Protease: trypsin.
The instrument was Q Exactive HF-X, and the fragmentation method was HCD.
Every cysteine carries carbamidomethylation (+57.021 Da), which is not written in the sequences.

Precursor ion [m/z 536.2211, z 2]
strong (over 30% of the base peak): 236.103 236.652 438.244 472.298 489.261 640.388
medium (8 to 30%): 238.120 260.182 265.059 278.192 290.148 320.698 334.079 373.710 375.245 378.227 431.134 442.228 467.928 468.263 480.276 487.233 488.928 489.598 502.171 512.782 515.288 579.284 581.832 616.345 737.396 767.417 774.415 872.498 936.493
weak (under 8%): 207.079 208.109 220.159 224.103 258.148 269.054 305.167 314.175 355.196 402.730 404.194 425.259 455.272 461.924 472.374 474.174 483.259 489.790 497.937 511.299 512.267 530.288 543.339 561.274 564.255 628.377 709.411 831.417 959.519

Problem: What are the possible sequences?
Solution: S(ph)PS(ph)PAPPPR(+6), probability 0.99

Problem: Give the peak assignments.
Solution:
  236.652 y4^2
  260.182 y2-H2O
  265.059 b2
  278.192 y2
  320.698 y6^2
  334.079 b3-H3PO4
  375.245 y3
  404.194 y7^2
  431.134 b4-H3PO4
  455.272 y4-NH3
  472.298 y4
  487.233 prec-H3PO4^2
  502.171 b5-H3PO4
  543.339 y5
  640.388 y6
  709.411 y7-H3PO4

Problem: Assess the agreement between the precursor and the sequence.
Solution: Theory gives m/z 536.2220; the error is then -1.7 ppm.

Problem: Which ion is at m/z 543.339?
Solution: m/z 543.339 is identified as y5, representing the last 5 residues (APPPR), charge 1+.

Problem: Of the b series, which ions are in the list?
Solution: b2.